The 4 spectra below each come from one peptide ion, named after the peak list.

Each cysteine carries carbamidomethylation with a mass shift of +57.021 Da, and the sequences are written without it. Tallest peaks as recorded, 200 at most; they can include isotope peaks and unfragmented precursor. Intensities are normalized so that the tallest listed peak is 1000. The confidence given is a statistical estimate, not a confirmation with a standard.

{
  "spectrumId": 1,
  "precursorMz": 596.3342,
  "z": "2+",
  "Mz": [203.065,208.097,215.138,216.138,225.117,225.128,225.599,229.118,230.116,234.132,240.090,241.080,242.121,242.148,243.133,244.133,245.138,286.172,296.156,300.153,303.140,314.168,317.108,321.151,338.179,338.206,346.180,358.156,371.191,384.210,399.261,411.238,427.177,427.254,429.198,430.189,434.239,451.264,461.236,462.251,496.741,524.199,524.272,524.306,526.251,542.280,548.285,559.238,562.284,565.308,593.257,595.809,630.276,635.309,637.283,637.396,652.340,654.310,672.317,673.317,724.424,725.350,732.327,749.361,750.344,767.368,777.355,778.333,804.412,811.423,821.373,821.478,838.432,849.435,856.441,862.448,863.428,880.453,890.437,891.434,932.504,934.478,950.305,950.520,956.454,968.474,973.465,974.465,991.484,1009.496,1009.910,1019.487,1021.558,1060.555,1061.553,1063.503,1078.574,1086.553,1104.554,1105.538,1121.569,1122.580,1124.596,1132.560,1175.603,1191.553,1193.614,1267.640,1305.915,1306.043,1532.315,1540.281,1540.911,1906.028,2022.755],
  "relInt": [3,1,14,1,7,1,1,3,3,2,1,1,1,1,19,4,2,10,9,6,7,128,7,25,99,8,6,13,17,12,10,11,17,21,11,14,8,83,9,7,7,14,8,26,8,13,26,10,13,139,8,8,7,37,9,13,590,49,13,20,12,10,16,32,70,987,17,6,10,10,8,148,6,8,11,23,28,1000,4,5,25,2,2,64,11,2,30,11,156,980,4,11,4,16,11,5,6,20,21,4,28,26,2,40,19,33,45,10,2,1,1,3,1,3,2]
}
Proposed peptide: LQEPSLYTIK 90%
Explained peaks: 524.306 -> y4, 637.396 -> y5, 724.424 -> y6, 821.478 -> y7, 411.238 -> y7²⁺, 950.520 -> y8, 1078.574 -> y9, 242.148 -> b2, 371.191 -> b3, 932.504 -> y8-H2O, 1060.555 -> y9-H2O, 1061.553 -> y9-H2O iso1

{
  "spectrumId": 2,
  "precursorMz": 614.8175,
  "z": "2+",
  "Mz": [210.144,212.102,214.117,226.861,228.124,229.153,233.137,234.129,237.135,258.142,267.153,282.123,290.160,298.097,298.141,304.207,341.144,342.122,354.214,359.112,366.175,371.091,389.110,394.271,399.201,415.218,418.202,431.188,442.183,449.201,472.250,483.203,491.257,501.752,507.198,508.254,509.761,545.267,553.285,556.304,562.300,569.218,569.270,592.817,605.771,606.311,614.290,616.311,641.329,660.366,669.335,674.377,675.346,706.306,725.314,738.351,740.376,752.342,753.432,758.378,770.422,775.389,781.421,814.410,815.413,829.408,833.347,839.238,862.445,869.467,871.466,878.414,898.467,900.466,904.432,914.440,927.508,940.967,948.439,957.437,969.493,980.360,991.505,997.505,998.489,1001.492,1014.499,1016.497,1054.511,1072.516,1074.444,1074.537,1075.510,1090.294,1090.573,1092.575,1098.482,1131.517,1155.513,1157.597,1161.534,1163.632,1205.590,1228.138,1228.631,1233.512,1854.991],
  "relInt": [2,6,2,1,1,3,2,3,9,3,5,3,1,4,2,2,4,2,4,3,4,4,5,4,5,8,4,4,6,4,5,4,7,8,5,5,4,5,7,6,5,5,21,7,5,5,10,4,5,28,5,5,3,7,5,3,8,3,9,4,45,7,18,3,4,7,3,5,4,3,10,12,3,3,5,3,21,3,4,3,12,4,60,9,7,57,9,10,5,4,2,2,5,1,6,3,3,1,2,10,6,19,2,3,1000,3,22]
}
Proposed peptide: ARPEDVISEGR 90%
Explained peaks: 660.366 -> y6, 775.389 -> y7, 904.432 -> y8, 1001.492 -> y9, 1157.597 -> y10, 569.270 -> b5, 781.421 -> b7, 997.505 -> b9, 1054.511 -> b10, 431.188 -> y4-NH3, 758.378 -> y7-NH3, 753.432 -> a7, 606.311 -> precursor-NH3²⁺, 1228.631 -> precursor

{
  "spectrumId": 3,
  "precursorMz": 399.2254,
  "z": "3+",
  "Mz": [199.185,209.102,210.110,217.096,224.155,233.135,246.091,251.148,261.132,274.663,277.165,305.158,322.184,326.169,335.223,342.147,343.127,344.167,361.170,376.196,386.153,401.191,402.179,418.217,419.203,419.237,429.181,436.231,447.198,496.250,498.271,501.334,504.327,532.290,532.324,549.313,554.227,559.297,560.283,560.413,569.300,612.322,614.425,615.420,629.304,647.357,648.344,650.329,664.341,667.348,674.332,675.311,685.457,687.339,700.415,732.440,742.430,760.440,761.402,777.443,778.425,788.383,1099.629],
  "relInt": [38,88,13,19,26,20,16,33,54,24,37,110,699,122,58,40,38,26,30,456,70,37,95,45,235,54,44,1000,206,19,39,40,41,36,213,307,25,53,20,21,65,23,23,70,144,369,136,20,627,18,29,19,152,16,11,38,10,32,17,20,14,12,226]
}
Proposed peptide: AHLPLDINFR 99%
Explained peaks: 436.231 -> y3, 549.313 -> y4, 664.341 -> y5, 209.102 -> b2, 322.184 -> b3, 419.237 -> b4, 532.324 -> b5, 647.357 -> b6, 760.440 -> b7, 305.158 -> y2-NH3, 418.217 -> y3-H2O, 419.203 -> y3-NH3, 532.290 -> y4-NH3, 742.430 -> b7-H2O, 504.327 -> a5, 732.440 -> a7, 326.169 -> int(PLD)

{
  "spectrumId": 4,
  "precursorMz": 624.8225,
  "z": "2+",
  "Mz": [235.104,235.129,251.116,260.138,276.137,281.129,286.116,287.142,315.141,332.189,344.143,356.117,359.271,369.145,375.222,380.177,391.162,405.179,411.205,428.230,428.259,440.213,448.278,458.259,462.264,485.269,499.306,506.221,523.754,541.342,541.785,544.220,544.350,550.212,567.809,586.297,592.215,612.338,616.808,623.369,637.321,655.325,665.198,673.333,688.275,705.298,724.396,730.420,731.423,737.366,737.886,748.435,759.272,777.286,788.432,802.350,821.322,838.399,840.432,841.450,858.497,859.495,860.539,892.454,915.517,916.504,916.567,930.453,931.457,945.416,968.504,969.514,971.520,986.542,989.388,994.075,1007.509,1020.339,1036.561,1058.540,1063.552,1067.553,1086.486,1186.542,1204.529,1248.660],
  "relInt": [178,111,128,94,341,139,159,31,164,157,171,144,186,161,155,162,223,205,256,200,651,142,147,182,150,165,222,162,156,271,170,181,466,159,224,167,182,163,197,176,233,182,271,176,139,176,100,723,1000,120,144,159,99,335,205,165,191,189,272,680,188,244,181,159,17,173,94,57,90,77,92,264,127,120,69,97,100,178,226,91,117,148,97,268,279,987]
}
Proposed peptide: DFQQWLVNAK 99%
Explained peaks: 332.189 -> y3, 544.350 -> y5, 730.420 -> y6, 858.497 -> y7, 986.542 -> y8, 391.162 -> b3, 705.298 -> b5, 841.450 -> y7-NH3, 969.514 -> y8-NH3, 485.269 -> y8-NH3²⁺, 688.275 -> b5-NH3, 235.104 -> a2

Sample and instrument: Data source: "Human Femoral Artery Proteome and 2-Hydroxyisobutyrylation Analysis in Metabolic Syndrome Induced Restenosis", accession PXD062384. Biological source: Homo sapiens. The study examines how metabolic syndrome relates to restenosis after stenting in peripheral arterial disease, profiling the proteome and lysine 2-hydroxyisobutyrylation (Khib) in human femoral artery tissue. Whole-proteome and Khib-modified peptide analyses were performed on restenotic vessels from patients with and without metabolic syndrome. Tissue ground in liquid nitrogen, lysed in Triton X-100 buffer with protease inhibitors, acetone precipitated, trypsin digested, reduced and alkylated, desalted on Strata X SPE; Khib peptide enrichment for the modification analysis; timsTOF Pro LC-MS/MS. For digestion, trypsin was used. Instrument for these spectra: timsTOF Pro. Where isotope peaks gave a fragment's charge, it was converted to its singly charged m/z.